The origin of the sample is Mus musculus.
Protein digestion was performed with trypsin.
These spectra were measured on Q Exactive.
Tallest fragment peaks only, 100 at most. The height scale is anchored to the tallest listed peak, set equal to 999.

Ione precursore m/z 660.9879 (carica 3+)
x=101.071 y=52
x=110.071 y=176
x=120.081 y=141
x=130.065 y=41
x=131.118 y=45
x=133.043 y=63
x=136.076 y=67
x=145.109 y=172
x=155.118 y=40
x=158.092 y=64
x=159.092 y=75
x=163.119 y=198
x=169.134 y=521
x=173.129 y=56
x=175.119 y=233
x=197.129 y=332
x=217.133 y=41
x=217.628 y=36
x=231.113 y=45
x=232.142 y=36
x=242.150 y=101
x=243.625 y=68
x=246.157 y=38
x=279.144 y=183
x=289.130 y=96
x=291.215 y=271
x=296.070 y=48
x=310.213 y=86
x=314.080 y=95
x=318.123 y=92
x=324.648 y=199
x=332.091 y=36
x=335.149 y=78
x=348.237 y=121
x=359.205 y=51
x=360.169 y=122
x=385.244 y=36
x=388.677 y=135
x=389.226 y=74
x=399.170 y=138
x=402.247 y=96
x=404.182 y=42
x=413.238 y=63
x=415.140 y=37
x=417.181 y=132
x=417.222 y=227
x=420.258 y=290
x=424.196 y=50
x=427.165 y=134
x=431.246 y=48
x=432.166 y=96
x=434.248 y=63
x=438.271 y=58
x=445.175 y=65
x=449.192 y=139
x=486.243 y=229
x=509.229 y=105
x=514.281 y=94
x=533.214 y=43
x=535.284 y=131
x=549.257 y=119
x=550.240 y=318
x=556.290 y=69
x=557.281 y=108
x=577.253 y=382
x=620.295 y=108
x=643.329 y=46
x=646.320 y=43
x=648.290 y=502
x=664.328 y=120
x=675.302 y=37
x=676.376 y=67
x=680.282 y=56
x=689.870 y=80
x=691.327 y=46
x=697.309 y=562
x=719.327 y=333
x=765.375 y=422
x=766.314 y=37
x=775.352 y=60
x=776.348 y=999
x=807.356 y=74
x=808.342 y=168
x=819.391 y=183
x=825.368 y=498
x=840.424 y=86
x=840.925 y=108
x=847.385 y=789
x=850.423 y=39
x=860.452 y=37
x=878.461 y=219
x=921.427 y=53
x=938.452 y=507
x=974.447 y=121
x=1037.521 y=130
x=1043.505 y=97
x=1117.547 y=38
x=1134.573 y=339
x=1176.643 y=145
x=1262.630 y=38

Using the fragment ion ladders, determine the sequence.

Precursor (3+) at m/z 660.9879: neutral mass 1979.942 Da.

The y series is read from the C-terminus and starts from water plus a proton (19.018):
y1 175.119: +156.101 = R
y2 335.149: +160.030 = C(+57.02)
y3 449.192: +114.043 = N
y4 550.240: +101.048 = T
y5 697.309: +147.069 = F
y6 825.368: +128.059 = Q
y7 938.452: +113.084 = L/I
y8 1037.521: +99.069 = V
y9 1134.573: +97.052 = P
y ion 1262.630: +128.057 = a gap consistent with Q, or A + G
End of the y ladder to MH+: 718.32 = a gap (residues unknown)

b series from the N-terminal end, starting value H+ (1.007):
b1 232.142: +231.135 = S with the terminal +144.10
b3 417.222: +185.080 = a gap consistent with A + N, or G + Q
b4 577.253: +160.031 = C(+57.02)
b5 648.290: +71.037 = A
b6 719.327: +71.037 = A
b7 776.348: +57.021 = G
b8 847.385: +71.037 = A
b10 1043.505: +196.120 = a gap consistent with P + V

Result: [iTRAQ4plex]-S{185.080}C[Carbamidomethyl]AAGAPVLQFTNC[Carbamidomethyl]R, incomplete where a mass is shown. L = Leu or Ile.

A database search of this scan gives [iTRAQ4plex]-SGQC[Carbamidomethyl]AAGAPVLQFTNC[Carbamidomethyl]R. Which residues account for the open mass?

- GQ: calculated 185.080, observed 185.080
Whole peptide: calculated 1979.943 Da, measured 1979.942.

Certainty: 0.99
Fragment assignments: 175.119 = y1, 335.149 = y2, 449.192 = y3, 550.240 = y4, 697.309 = y5, 825.368 = y6, 938.452 = y7, 1037.521 = y8, 1134.573 = y9, 1262.630 = y11, 232.142 = b1, 417.222 = b3, 577.253 = b4, 648.290 = b5, 719.327 = b6, 776.348 = b7, 847.385 = b8, 1043.505 = b10, 158.092 = y1-NH3, 318.123 = y2-NH3, 432.166 = y3-NH3, 533.214 = y4-NH3, 680.282 = y5-NH3, 807.356 = y6-H2O, 808.342 = y6-NH3, 404.182 = y6-H2O 2+, 921.427 = y7-NH3, 1117.547 = y9-NH3, 389.226 = a3, 549.257 = a4, 620.295 = a5, 691.327 = a6, 819.391 = a8, 169.134 = PV-CO internal, 197.129 = PV internal, 242.150 = LQ internal, 310.213 = PVL internal, 438.271 = PVLQ internal, 101.071 = Q immonium, 120.081 = F immonium, 133.043 = C(cam) immonium, 145.109 = intact tag